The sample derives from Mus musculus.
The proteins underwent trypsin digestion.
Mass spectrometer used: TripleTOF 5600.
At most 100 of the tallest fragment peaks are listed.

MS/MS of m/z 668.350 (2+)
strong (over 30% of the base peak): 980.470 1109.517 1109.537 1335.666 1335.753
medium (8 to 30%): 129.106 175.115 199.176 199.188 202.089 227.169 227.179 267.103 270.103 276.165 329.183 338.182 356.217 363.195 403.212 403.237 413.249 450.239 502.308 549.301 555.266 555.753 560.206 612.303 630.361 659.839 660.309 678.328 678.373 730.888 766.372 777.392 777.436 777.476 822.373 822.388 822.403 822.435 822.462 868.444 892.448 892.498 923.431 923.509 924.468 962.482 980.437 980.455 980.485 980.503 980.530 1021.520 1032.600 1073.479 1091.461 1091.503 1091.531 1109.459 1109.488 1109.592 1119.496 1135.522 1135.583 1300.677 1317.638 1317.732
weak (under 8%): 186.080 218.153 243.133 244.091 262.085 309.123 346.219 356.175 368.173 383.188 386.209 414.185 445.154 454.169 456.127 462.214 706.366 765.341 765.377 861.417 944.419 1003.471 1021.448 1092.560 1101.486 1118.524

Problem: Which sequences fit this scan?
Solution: LLEGTGSEVSSTR
Confidence in the match: 0.99

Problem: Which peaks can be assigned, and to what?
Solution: precursor 1335.67, y10 980.47, y11 1109.52, y8 822.39, a2 199.18, y4 450.24, y9 923.43, b2 227.18, y6 678.33, y11-H2O 1091.50, b3 356.22, y5 549.30, y6-H2O 660.31, y10-H2O 962.48, b9-H2O 868.44, precursor-NH3²⁺ 659.84, b4 413.25, y11²⁺ 555.27, y2 276.17, y3 363.20, y1 175.12, y7²⁺ 383.19, y7 765.38, y9²⁺ 462.21

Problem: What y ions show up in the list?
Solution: y1, y2, y3, y4, y5, y6, y7, y8, y9, y10 and y11.